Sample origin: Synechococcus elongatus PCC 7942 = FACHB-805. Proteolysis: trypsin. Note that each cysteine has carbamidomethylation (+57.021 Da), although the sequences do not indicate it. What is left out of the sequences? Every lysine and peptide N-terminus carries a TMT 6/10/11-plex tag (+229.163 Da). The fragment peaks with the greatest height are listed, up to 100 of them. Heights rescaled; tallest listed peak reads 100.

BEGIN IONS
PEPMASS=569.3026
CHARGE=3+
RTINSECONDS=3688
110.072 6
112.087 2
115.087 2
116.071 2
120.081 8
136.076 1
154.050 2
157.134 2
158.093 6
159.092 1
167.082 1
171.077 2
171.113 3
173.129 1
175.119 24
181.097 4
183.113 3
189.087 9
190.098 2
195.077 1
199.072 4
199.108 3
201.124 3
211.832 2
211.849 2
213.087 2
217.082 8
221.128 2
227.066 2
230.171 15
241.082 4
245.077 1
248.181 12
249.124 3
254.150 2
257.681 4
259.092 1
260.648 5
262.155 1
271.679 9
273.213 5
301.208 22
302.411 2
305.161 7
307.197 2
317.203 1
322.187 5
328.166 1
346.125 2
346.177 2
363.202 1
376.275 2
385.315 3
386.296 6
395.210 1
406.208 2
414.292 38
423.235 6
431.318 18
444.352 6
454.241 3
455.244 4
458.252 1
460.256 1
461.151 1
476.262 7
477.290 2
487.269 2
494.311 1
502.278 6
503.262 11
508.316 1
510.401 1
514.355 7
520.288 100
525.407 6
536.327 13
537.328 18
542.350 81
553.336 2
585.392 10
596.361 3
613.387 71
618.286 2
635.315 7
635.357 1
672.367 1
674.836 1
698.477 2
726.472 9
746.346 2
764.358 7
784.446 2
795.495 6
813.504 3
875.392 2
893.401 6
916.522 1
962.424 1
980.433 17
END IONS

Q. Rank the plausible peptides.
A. ALQALSEEDPTFR
ID confidence: 0.99

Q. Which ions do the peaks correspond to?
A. 112.087 (R-NH3 immonium) | 120.081 (F immonium) | 158.093 (y1-NH3) | 171.113 (int(PT-CO)) | 173.129 (int(LS-CO)) | 175.119 (y1) | 181.097 (int(PT-H2O)) | 183.113 (int(LS-H2O)) | 189.087 (int(SE-CO)) | 199.072 (int(SE-H2O)) | 199.108 (int(PT)) | 201.124 (int(LS)) | 213.087 (int(DP)) | 217.082 (int(SE)) | 221.128 (int(TF-CO)) | 227.066 (int(ED-H2O)) | 230.171 (cleaved tag) | 241.082 (int(EE-H2O)) | 245.077 (int(ED)) | 249.124 (int(TF)) | 259.092 (int(EE)) | 260.648 (y4²⁺) | 273.213 (a1) | 301.208 (b1) | 305.161 (y2-NH3) | 322.187 (y2) | 328.166 (int(PTF-H2O)) | 346.125 (int(SEE)) | 346.177 (int(PTF)) | 386.296 (a2) | 406.208 (y3-NH3) | 414.292 (b2) | 423.235 (y3) | 461.151 (int(SEED)) | 502.278 (y4-H2O) | 503.262 (y4-NH3) | 514.355 (a3) | 520.288 (y4) | 542.350 (b3) | 585.392 (a4) | 596.361 (b4-NH3) | 613.387 (b4) | 618.286 (y5-NH3) | 635.315 (y5) | 698.477 (a5) | 726.472 (b5) | 746.346 (y6-H2O) | 764.358 (y6) | 795.495 (b6-H2O) | 813.504 (b6) | 875.392 (y7-H2O) | 893.401 (y7) | 962.424 (y8-H2O) | 980.433 (y8)

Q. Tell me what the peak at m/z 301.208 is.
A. The peak at m/z 301.208 is assigned to b1, which represents the first residue (A), charge 1+.

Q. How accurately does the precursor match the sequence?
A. The m/z should be 569.3035 in theory, so the error is -1.5 ppm.